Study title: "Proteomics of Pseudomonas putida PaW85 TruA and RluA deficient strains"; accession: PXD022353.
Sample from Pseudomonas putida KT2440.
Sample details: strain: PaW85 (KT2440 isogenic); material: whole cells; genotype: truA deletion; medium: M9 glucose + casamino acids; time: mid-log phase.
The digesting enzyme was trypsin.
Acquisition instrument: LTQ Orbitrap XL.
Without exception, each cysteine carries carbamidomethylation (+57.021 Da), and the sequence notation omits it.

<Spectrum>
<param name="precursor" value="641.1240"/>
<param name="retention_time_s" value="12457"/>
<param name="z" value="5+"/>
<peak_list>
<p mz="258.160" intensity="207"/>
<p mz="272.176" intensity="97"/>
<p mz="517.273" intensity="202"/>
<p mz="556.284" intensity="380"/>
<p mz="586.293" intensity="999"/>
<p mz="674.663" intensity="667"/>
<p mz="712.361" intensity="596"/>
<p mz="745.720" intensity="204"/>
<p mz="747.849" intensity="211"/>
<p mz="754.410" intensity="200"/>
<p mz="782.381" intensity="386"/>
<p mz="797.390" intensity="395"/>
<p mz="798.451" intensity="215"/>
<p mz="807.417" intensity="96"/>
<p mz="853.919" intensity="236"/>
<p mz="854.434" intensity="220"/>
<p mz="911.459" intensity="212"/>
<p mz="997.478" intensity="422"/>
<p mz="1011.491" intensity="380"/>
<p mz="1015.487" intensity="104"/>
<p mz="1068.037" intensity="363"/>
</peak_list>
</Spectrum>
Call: WLAANPEWVLSDILVTHHHNDHVGGVER (prob. 0.90)
Modifications: none
Chemical formula: C144H213N43O41
Bond coverage: 8 of 27
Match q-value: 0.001
From protein: Hydroxyacylglutathione hydrolase (gloB, Q88FF3)
Species: Pseudomonas putida
Precursor neutral mass: 3200.584 Da
Stretches of unproven order: W1-N5, P6-E7, W8-V9, S11-I13, T16-V23, G24-R28
Annotated peaks: y5+ = 517.273, y13++ = 747.849, y14++ +V = 797.390, y15++ +L = 853.919, y18++ +SDI = 1011.491, y18+++ = 674.663, y19++ +L = 1068.037, y19+++ = 712.361, y21+++ +WV = 807.417, b5+ = 556.284, b7+ +PE = 782.381, a2+ = 272.176